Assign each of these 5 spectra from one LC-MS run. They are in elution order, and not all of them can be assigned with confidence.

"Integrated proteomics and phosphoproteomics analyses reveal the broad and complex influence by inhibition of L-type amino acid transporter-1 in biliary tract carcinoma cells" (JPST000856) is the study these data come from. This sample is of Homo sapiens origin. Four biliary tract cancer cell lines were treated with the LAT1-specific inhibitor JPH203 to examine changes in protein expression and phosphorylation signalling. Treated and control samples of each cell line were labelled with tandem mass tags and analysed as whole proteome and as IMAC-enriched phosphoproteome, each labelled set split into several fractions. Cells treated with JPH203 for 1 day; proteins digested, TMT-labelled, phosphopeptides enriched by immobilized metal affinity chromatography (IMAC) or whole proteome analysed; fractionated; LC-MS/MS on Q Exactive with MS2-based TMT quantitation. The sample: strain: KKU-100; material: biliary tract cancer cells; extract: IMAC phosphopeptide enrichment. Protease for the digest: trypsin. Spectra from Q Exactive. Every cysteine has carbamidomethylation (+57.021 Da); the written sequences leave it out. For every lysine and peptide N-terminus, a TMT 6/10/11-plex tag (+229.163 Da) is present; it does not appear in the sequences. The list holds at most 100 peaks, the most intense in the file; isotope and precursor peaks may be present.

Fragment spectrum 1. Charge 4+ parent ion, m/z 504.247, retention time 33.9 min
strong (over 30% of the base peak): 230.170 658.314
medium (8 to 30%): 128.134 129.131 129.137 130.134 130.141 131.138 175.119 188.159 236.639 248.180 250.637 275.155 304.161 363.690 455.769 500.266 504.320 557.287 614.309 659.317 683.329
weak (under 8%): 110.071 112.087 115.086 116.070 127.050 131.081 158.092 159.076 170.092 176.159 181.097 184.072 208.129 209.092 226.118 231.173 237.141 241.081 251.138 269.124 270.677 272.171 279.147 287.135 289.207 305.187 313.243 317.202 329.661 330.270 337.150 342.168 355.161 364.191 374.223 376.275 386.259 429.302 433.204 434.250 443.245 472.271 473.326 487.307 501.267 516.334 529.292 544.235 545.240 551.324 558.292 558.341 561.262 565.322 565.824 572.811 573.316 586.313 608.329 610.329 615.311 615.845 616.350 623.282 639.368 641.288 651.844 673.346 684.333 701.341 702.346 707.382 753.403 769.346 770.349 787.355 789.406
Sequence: SGS[Phospho]GGGSAKEPQEER
Chance of being right: 0.99
Alternative assignments: none close
Share of listed intensity explained: 64%
Backbone bonds with an ion: 11 of 14
Matched peaks: 112.087 = Imm-R-17, 128.134 = tag reporter, 129.131 = tag reporter, 129.137 = tag reporter, 130.134 = tag reporter, 130.141 = tag reporter, 131.138 = tag reporter, 158.092 = y1-17, 175.119 = y1, 230.170 = cleaved tag, 231.173 = cleaved tag isotope, 287.135 = y2-17, 289.207 = a1, 304.161 = y2, 317.202 = b1, 329.661 = y5^2+, 337.150 = EPQ-18 internal, 355.161 = EPQ internal, 374.223 = b2, 433.204 = y3, 443.245 = b3-98, 500.266 = b4-98, 501.267 = b4-98 isotope, 516.334 = SAK internal, 544.235 = y4-17, 545.240 = y4-17 isotope, 557.287 = b5-98, 558.292 = b5-98 isotope, 558.341 = AKE internal, 561.262 = y4, 565.322 = b9-98^2+, 565.824 = b9-98^2+ isotope, 572.811 = y7^2+, 573.316 = y7^2+ isotope, 608.329 = y8^2+, 614.309 = b9^2+, 641.288 = y5-17, 651.844 = y9^2+, 658.314 = y5, 659.317 = y5 isotope, 701.341 = b7-98, 702.346 = b7-98 isotope, 769.346 = y6-18, 770.349 = y6-18 isotope, 787.355 = y6

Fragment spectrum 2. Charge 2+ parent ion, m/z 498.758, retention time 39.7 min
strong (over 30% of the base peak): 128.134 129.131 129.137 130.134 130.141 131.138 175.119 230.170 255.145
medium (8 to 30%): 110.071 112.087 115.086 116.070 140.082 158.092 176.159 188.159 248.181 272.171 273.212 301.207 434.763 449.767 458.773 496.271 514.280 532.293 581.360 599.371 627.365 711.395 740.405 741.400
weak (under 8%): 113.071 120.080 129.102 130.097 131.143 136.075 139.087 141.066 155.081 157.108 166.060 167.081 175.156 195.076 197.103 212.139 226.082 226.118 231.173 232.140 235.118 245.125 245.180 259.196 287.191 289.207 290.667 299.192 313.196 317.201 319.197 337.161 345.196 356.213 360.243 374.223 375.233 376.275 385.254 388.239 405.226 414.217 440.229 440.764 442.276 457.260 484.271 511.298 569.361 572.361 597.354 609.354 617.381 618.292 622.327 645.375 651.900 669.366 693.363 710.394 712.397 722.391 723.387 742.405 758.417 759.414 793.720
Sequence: ASS[Phospho]GLPR
Chance of being right: 0.99
Alternative assignments: none close
Share of listed intensity explained: 63%
Backbone bonds with an ion: 6 of 6
Matched peaks: 112.087 = Imm-R-17, 128.134 = tag reporter, 129.131 = tag reporter, 129.137 = tag reporter, 130.134 = tag reporter, 130.141 = tag reporter, 131.138 = tag reporter, 131.143 = tag reporter, 157.108 = y1-18, 158.092 = y1-17, 175.119 = y1, 230.170 = cleaved tag, 231.173 = cleaved tag isotope, 255.145 = y2-17, 272.171 = y2, 273.212 = a1, 301.207 = b1, 360.243 = a2, 385.254 = y3, 388.239 = b2, 442.276 = y4, 449.767 = prec-98^2+, 457.260 = b3-98, 511.298 = y5-98, 514.280 = b4-98, 627.365 = b5-98

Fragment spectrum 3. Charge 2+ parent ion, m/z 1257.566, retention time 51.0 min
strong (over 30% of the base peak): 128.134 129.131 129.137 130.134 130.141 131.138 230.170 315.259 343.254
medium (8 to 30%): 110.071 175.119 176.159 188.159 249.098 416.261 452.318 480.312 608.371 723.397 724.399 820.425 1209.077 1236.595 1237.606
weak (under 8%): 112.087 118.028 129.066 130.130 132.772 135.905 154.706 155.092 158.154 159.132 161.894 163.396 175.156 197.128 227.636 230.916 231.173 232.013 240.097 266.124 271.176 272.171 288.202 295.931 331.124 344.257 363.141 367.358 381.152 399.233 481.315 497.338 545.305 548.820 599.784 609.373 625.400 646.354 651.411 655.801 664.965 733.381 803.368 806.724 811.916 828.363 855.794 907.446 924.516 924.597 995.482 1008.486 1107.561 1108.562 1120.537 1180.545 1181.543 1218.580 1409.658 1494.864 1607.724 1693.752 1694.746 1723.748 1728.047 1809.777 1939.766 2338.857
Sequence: IHQDSES[Phospho]GDELSSSSTEQIR
Chance of being right: 0.60
Alternative assignments: IHQDS[Phospho]ESGDELSSSSTEQIR [0.40]
The fragments leave the site open.
Matched peaks for the leading candidate: 110.071 = Imm-H, 112.087 = Imm-R-17, 128.134 = tag reporter, 129.131 = tag reporter, 129.137 = tag reporter, 130.130 = tag reporter, 130.134 = tag reporter, 130.141 = tag reporter, 131.138 = tag reporter, 175.119 = y1, 230.170 = cleaved tag, 231.173 = cleaved tag isotope, 266.124 = HQ internal, 271.176 = y2-17, 288.202 = y2, 315.259 = a1, 331.124 = QDS internal, 343.254 = b1, 344.257 = b1 isotope, 381.152 = HQD internal, 399.233 = y3-17, 416.261 = y3, 452.318 = a2, 480.312 = b2, 481.315 = b2 isotope, 545.305 = y4, 608.371 = b3, 609.373 = b3 isotope, 646.354 = y5, 723.397 = b4, 724.399 = b4 isotope, 733.381 = y6, 907.446 = y8, 1008.486 = b7-98, 1107.561 = y10, 1108.562 = y10 isotope, 1180.545 = b9-98, 1181.543 = b9-98 isotope, 1236.595 = y11, 1237.606 = y11 isotope, 1693.752 = y16-98, 1694.746 = y16-98 isotope

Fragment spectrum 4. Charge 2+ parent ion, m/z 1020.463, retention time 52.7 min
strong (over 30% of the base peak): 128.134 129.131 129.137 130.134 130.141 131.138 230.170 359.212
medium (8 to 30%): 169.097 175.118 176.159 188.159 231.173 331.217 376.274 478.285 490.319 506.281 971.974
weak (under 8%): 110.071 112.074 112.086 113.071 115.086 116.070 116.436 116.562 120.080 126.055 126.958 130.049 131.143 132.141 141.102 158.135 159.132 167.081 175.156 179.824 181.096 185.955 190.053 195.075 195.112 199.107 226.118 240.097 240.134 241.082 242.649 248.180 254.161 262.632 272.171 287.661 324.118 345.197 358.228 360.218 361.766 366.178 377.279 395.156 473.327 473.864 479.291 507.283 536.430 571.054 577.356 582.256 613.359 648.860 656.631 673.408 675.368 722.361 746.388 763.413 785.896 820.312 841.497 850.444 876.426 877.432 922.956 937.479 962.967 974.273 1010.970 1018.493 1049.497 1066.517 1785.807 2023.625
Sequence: EFVS[Phospho]SDESSSGENK
Chance of being right: 0.65
Alternative assignments: EFVSS[Phospho]DESSSGENK [0.35]
The fragments leave the site open.
Matched peaks for the leading candidate: 120.080 = Imm-F, 128.134 = tag reporter, 129.131 = tag reporter, 129.137 = tag reporter, 130.134 = tag reporter, 130.141 = tag reporter, 131.138 = tag reporter, 131.143 = tag reporter, 132.141 = tag reporter isotope, 230.170 = cleaved tag, 231.173 = cleaved tag isotope, 331.217 = a1, 359.212 = b1, 360.218 = b1 isotope, 376.274 = y1, 377.279 = y1 isotope, 478.285 = a2, 479.291 = a2 isotope, 490.319 = y2, 506.281 = b2, 507.283 = b2 isotope, 577.356 = a3, 746.388 = y5-17, 763.413 = y5, 850.444 = y6, 876.426 = b6-98, 877.432 = b6-98 isotope, 937.479 = y7, 1049.497 = y8-17, 1066.517 = y8

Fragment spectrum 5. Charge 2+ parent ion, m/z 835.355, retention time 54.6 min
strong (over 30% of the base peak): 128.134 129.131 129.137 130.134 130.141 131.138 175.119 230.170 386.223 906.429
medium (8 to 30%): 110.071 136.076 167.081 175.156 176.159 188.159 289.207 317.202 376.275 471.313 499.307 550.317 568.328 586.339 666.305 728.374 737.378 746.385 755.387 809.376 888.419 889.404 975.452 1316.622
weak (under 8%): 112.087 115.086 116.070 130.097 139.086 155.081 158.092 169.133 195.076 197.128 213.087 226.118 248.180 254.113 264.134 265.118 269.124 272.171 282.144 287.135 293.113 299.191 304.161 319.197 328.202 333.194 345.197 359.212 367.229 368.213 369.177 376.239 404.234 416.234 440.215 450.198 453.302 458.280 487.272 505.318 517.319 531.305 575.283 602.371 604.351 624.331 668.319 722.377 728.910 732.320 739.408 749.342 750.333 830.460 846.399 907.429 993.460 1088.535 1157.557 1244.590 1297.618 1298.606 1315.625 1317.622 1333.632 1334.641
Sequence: SS[Phospho]LS[Phospho]PPSSAYER
Chance of being right: 0.95
Alternative assignments: none close
Share of listed intensity explained: 63%
Backbone bonds with an ion: 5 of 11
Matched peaks: 112.087 = Imm-R-17, 128.134 = tag reporter, 129.131 = tag reporter, 129.137 = tag reporter, 130.134 = tag reporter, 130.141 = tag reporter, 131.138 = tag reporter, 136.076 = Imm-Y, 158.092 = y1-17, 175.119 = y1, 230.170 = cleaved tag, 264.134 = PPS-18 internal, 282.144 = PPS internal, 287.135 = y2-17, 289.207 = a1, 304.161 = y2, 317.202 = b1, 369.177 = PPSS internal, 386.223 = b2-98, 440.215 = PPSSA internal, 450.198 = y3-17, 499.307 = b3-98, 666.305 = b4-98, 809.376 = y7, 888.419 = y8-18, 889.404 = y8-17, 906.429 = y8, 907.429 = y8 isotope, 975.452 = y9-98, 1088.535 = y10-98